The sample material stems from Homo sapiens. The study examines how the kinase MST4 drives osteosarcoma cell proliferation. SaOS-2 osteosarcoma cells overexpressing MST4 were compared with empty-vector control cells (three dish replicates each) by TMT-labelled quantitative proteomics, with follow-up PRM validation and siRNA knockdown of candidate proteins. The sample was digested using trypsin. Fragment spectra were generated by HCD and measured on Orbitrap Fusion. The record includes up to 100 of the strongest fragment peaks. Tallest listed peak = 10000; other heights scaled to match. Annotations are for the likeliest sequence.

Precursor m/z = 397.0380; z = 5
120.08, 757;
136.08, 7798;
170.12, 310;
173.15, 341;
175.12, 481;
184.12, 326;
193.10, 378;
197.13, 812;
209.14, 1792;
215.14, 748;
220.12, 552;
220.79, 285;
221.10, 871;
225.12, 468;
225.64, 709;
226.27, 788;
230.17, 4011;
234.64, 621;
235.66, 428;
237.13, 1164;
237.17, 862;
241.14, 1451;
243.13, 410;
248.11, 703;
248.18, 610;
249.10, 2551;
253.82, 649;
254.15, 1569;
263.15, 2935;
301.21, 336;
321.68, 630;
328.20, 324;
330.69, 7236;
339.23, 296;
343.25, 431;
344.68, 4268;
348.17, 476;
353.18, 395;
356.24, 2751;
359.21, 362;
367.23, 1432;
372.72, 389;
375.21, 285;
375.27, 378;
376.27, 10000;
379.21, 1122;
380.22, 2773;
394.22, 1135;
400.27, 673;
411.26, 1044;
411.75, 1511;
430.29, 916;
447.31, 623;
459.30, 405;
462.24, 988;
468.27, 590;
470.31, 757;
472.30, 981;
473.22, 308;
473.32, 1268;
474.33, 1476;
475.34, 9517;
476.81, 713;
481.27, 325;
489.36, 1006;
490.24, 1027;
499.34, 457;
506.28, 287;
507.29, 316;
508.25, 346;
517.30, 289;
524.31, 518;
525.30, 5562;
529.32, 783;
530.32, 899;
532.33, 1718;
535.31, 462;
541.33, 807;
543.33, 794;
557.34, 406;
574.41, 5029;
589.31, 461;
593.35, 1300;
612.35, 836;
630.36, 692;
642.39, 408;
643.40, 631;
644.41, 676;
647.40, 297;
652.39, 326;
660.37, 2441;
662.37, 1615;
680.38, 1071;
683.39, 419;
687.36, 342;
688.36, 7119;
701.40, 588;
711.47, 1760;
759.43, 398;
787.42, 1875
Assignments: y1 (376.27); y2 (475.34); y3 (574.41); y4 (711.47); y4^2 (356.24); y6^2 (476.81); y7^2 (541.33); y9^2 (647.40); b1 (367.23); b1^2 (184.12); b2 (468.27); b2^2 (234.64); b3 (525.30); b3^2 (263.15); b4 (688.36); b4^2 (344.68); b5 (787.42); b5^2 (394.22); y5-17^2 (411.75); y7-18^2 (532.33); b2-18^2 (225.64); b3-18^2 (254.15); b7-18^2 (506.28); a1 (339.23); a4 (660.37); a5 (759.43); internal HV-28 (209.14); internal IE-28 (215.14); internal IE-18 (225.12); internal HV (237.13); internal IE (243.13); internal LQH (379.21); internal ELQH (508.25); immonium Y (136.08); intact tag (230.17)
Call: (tmt)-HTGYVIELQHVVK(tmt) (99%)
Modified residues: a TMT 6/10/11-plex tag on the N-terminus and a TMT 6/10/11-plex tag on K13; Theoretical neutral mass: 1980.1562 Da; Mass error: -1.3 ppm; Share of listed intensity explained: 61%; Bonds covered: 11 of 12; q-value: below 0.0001; Taxon: Homo sapiens; Residues the ladder does not order: L8-Q9